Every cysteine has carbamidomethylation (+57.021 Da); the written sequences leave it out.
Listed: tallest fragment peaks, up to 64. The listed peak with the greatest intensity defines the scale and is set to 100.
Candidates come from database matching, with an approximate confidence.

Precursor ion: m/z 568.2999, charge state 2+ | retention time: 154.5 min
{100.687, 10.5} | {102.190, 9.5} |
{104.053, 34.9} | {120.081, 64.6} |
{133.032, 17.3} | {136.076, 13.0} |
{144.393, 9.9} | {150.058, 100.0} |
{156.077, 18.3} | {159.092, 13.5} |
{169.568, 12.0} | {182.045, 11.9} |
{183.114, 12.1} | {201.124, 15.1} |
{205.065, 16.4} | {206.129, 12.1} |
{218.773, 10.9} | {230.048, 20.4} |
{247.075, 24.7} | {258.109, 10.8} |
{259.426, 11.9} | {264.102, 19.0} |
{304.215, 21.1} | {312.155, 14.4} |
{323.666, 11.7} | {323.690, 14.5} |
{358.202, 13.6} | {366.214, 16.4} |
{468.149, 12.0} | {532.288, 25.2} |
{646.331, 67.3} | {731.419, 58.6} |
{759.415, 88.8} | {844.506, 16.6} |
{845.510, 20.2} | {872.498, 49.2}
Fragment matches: y1 150.058; b6 759.415; b5 646.331; F immonium 120.081; a6 731.419; b7 872.498; M immonium 104.053; b4 532.288; y2-NH3 247.075; y2 264.102; a7 844.506; b5++ 323.666
Suggested sequence: FRLDNLLNM (0.99)
Modified residues: none
Molecular formula: C50H82N14O14S
Monoisotopic mass: 1134.5856 Da
Bond coverage: 5 of 8
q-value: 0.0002
Residues the ladder does not order: F1-D4

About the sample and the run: Organism: Homo sapiens. Label-free quantitative proteomics of microvessels isolated from human brain samples to measure drug-metabolizing enzymes, transporters and other proteins for use in physiologically based pharmacokinetic models. The samples are individual donor brains. Sample conditions: material: brain microvessels; extract: tryptic peptides (FASP). Digestion of the proteins employed trypsin. Instrument and fragmentation method: Q Exactive HF, HCD.